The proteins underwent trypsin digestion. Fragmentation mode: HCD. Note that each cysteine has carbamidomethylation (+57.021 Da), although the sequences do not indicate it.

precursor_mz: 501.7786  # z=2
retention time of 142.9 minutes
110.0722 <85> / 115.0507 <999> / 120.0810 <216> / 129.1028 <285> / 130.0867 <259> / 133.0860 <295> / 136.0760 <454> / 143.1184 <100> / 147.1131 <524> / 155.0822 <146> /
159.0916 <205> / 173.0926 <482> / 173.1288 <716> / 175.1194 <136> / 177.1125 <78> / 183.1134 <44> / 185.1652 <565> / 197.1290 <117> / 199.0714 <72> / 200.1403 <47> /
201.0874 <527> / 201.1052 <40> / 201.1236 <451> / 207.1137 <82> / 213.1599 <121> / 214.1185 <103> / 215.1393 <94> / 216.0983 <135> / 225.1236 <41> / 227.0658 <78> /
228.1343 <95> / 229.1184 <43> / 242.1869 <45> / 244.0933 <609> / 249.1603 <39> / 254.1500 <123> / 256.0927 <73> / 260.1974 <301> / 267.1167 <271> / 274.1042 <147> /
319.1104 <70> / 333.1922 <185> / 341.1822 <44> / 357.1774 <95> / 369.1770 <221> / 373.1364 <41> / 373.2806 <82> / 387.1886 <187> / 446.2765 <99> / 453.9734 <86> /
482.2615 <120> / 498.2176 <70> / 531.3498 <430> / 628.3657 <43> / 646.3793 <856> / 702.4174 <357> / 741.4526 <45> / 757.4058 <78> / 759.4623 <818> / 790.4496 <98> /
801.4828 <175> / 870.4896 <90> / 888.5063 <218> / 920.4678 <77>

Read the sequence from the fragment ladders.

Precursor m/z 501.7786, charge 2+, neutral mass 1001.543 Da.

From the C-terminus, the y series, with water plus one proton (19.018) as its origin:
y1 147.1131: +128.0953 = K
y2 260.1974: +113.0843 = L/I
y3 373.2806: +113.0832 = L/I
y5 531.3498: +158.0692 = maybe A + S, or G + T; order not shown
y6 646.3793: +115.0295 = D
y7 759.4623: +113.0830 = L/I
y8 888.5063: +129.0440 = E
Gap from the last y ion to MH+: 114.04 = a mass that would fit N, or G + G

b series | from N-terminus | start H+ (1.007):
b 115.0507: +114.0434 = a mass that would fit N, or G + G
b 244.0933: +129.0426 = E
b 357.1774: +113.0841 = L/I

What the steps support is <114.0434>ELD<158.0692>LLK; they leave the rest open. L = Leu or Ile.

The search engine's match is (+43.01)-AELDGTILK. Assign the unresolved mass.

114.0434: (+43.01)-A, 114.043 by calculation
158.0692: GT, 158.069 by calculation
The peptide's calculated mass is 1001.539 Da.

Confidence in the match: 99%
Marked peaks: 115.0507: b1 | 129.1028: y1-H2O | 130.0867: y1-NH3 | 147.1131: y1 | 216.0983: a2 | 242.1869: y2-H2O | 244.0933: b2 | 256.0927: internal DGT-H2O | 260.1974: y2 | 274.1042: internal DGT | 357.1774: b3 | 373.2806: y3 | 387.1886: internal LDGT | 531.3498: y5 | 628.3657: y6-H2O | 646.3793: y6 | 741.4526: y7-H2O | 759.4623: y7 | 870.4896: y8-H2O | 888.5063: y8